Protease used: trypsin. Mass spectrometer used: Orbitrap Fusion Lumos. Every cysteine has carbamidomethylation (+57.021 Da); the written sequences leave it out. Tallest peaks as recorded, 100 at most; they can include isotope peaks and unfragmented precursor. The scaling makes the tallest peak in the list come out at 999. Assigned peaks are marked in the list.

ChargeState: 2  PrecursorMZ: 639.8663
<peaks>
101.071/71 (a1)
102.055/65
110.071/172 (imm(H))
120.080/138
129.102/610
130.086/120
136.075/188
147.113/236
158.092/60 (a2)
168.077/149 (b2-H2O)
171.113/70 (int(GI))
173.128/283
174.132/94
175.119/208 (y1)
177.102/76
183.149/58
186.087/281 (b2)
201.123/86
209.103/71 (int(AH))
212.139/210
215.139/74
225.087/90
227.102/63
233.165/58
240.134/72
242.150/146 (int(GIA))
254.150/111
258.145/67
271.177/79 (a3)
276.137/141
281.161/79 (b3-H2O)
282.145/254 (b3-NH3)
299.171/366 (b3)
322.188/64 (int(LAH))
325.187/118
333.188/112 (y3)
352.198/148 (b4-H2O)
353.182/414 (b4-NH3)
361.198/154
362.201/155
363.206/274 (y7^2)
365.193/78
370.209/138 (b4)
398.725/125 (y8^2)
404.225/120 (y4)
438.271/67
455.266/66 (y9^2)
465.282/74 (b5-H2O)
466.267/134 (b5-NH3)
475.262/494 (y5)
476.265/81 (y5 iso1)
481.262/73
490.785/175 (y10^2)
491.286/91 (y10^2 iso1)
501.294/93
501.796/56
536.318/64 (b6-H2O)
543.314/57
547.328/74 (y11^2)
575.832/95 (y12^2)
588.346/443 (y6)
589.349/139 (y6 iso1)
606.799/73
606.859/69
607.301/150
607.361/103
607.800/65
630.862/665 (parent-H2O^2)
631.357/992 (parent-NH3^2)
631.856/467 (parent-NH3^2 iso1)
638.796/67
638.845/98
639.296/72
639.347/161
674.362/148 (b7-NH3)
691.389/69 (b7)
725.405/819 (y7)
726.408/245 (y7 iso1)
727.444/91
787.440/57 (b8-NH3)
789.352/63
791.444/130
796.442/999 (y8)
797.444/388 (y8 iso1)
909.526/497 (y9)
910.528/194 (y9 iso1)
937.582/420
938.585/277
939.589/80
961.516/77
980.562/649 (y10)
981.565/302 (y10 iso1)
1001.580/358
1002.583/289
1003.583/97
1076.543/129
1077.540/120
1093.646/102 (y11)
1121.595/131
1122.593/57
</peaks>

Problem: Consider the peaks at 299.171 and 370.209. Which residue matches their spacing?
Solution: The spacing of 71.038 matches alanine (A), whose residue mass is 71.037.

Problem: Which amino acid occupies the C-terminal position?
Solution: R (arginine).

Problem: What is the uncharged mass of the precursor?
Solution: 1277.718 Da [(m/z − 1.00728) × 2].

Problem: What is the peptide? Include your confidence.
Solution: QGIALAHIAAGTR
Confidence in the match: near certain
Alternatives: none close

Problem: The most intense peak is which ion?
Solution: Ion y8 is the peak at m/z 796.442: the last 8 residues (AHIAAGTR), charge 1+.

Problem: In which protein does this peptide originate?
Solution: UDP-N-acetylglucosamine 2-epimerase (Non-hydrolyzing) (CTM58_01330, A0A2D3NIN4), residues 124 to 136 (shared; other genes: 11).